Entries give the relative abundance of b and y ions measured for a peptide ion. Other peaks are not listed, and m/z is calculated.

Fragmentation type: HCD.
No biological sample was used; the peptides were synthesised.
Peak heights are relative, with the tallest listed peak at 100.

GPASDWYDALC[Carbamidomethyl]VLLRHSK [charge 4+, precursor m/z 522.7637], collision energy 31
    656.364:100% y11++
    598.850:43% y10++
    506.790:38% y8++
    563.332:34% y9++
    614.257:18% b6
    737.895:17% y12++
    753.473:16% y6
    428.178:11% b5
    852.541:11% y7
    155.081:10% b2
    640.389:10% y5
    1012.572:9% y8
    226.119:9% b3
    234.145:8% y2
    527.305:7% y4
    313.151:6% b4
    892.347:5% b8
    426.774:5% y7++
    371.204:4% y3
    377.240:3% y6++
    147.113:3% y1
    777.320:3% b7
    963.384:2% b9
    375.890:2% y9+++
    830.935:2% y13++
    338.196:1% y8+++
    492.266:1% y12+++
    888.448:1% y14++
    1125.656:1% y9

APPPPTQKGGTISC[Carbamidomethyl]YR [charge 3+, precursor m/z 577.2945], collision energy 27
    781.393:100% y14++
    732.867:31% y13++
    521.261:24% y9++
    169.097:18% b2
    684.340:8% y12++
    266.150:3% b3
    913.420:2% y8
    585.245:2% y4
    829.920:1% y15++
    1367.674:1% y12
    698.329:1% y5
    1041.515:1% y9
    635.814:1% y11++
    363.203:1% b4
    856.398:1% y7
    175.119:1% y1
    498.213:1% y3
    799.377:1% y6
    1270.621:1% y11
    689.362:1% b7
    585.290:1% y10++
    1464.726:1% y13
    1169.573:1% y10
    293.126:1% y4++

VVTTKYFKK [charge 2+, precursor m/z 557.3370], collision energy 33
    915.530:100% y7
    199.144:36% b2
    458.269:30% y7++
    814.482:24% y6
    507.803:22% y8++
    147.113:21% y1
    585.340:19% y4
    713.434:18% y5
    422.276:12% y3
    1014.598:12% y8
    275.208:10% y2
    692.398:7% b6
    300.192:5% b3
    407.745:5% y6++
    839.466:3% b7
    357.221:2% y5++
    529.334:2% b5
    967.561:2% b8
    401.239:1% b4

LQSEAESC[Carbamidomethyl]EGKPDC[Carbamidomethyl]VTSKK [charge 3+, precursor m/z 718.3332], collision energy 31
    956.425:100% y17++
    242.150:32% b2
    934.466:17% y8
    848.387:15% y15++
    748.348:11% y13++
    812.869:11% y14++
    912.909:9% y16++
    1020.454:5% y18++
    329.182:5% b3
    722.387:5% y6
    147.113:3% y1
    463.287:3% y4
    704.832:3% y12++
    467.737:3% y8++
    1119.583:3% y10
    275.208:2% y2
    624.816:1% y11++

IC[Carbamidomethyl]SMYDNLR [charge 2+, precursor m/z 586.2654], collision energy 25
    898.409:100% y7
    274.122:38% b2
    529.723:30% y8++
    680.336:19% y5
    1058.439:18% y8
    811.377:15% y6
    517.273:8% y4
    361.154:8% b3
    402.246:4% y3
    175.119:2% y1
    492.194:1% b4
    288.203:1% y2
    655.258:1% b5
    340.672:1% y5++
    406.192:1% y6++
    449.708:1% y7++
    770.285:1% b6
    997.412:1% b8
    884.328:1% b7

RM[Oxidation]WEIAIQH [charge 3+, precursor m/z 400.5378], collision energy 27
    156.077:100% y1
    619.266:32% b4
    468.257:26% y4
    490.223:15% b3
    284.135:9% y2
    397.219:7% y3
    304.144:6% b2
    732.350:5% b5
    581.341:5% y5
    310.136:4% b4++
    234.632:3% y4++
    245.615:2% b3++

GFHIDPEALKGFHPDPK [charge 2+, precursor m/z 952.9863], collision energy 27
    831.407:100% b15++
    570.267:55% b5
    1335.706:47% y12
    342.156:32% b3
    244.166:31% y2
    1450.733:27% y13
    455.240:13% b4
    456.245:12% y4
    850.941:12% y15++
    1449.727:11% b13
    1661.807:10% b15
    1563.817:9% y14
    797.394:8% y7
    924.476:7% y16++
    1108.579:6% b10
    725.367:5% b13++
    980.484:4% b9
    147.113:4% y1

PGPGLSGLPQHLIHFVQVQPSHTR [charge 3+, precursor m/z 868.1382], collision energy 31
    962.519:100% y16++
    1091.087:75% y19++
    597.310:50% y5
    1051.564:46% y9
    952.496:43% y8
    1198.633:40% y10
    668.349:38% y11++
    1047.571:36% y18++
    1335.692:34% y11
    702.891:30% b14++
    725.369:29% y6
    422.240:29% b5
    824.437:27% y7
    155.081:24% b2
    521.277:24% b11++
    577.819:23% b12++
    679.377:23% b8
    776.425:20% b15++
    776.430:20% b9
    309.156:18% b4
    1176.140:17% y21++
    889.989:16% b17++
    1267.716:15% b13
    1147.630:14% y20++
    825.959:14% b16++
    1448.776:13% y12
    1253.177:12% y23++
    1154.632:12% b12
    175.119:11% y1
    509.272:11% b6
    1019.061:11% y17++
    849.963:9% y14++
    1224.667:9% y22++
    724.891:9% y12++
    634.362:9% b13++
    904.489:9% b10
    939.523:8% b18++
    781.434:6% y13++
    276.167:4% y2
    913.992:4% y15++
    413.226:3% y3

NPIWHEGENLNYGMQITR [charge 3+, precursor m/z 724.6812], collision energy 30
    705.371:100% y6
    868.435:55% y7
    982.477:49% y8
    517.309:28% y4
    648.350:24% y5
    539.241:20% b9++
    325.187:20% b3
    1077.475:18% b9
    389.251:16% y3
    175.119:14% y1
    276.167:13% y2
    963.432:13% b8
    482.220:10% b8++
    595.783:10% b10++
    1190.559:10% b10
    212.103:8% b2
    831.389:7% y14++
    1304.602:6% b11
    777.368:5% b6
    652.805:3% b11++
    434.721:3% y7++
    1095.562:3% y9
    734.336:2% b12++
    762.847:2% b13++
    762.859:2% y13++
    548.284:2% y9++
    834.389:2% b7
    1524.687:2% b13
    1524.711:2% y13
    324.679:1% y5++

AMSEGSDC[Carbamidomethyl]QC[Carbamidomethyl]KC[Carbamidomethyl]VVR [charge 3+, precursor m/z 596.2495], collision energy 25
    792.832:100% y13++
    684.794:23% y11++
    203.085:11% b2
    749.316:11% y12++
    656.284:4% y10++
    555.254:4% y8++
    858.352:3% y14++
    290.117:2% b3
    612.768:2% y9++
    175.119:1% y1
    533.286:1% y4

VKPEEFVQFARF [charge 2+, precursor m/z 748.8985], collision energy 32
    1269.626:100% y10
    635.317:45% y10++
    1043.531:30% y8
    668.352:23% y5
    914.488:21% y7
    767.420:18% y6
    1172.573:17% y9
    699.364:17% y11++
    228.171:13% b2
    540.293:11% y4
    393.224:5% y3
    322.187:4% y2
    1104.572:2% b9
    166.086:2% y1
    829.445:1% b7
    325.223:1% b3

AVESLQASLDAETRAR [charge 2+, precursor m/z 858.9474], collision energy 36
    703.385:100% y6
    171.113:71% b2
    175.119:58% y1
    709.373:52% y13++
    387.187:47% b4
    503.305:31% y4
    300.155:29% b3
    773.895:18% y14++
    1018.528:17% y9
    1089.565:15% y10
    699.367:11% b7
    500.271:10% b5
    246.156:9% y2

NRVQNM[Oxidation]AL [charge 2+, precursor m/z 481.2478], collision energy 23
    380.182:100% b6++
    415.701:37% b7++
    759.357:37% b6
    830.394:30% b7
    498.278:25% b4
    612.321:21% b5
    203.139:19% y2
    132.102:12% y1
    464.217:12% y4
    306.664:9% b5++
    271.151:7% b2
    370.220:7% b3
    350.174:5% y3
    691.344:4% y6
    592.276:3% y5

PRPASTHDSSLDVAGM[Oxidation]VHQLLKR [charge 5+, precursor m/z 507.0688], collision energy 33
    632.799:100% b12++
    584.835:57% y10++
    549.316:42% y9++
    518.744:29% b10++
    431.712:19% b8++
    175.119:13% y1
    794.500:12% y6
    475.228:12% b9++
    397.753:12% y6++
    575.286:10% b11++
    657.441:9% y5
    634.369:9% y11++
    682.334:7% b13++
    610.331:7% b6
    520.805:7% y8++
    447.288:6% y7++
    254.161:5% b2
    390.225:5% y10+++
    529.382:5% y4
    691.882:5% y12++
    747.390:5% b7
    416.298:5% y3
    374.198:4% b7++
    303.214:3% y2
    422.251:3% b4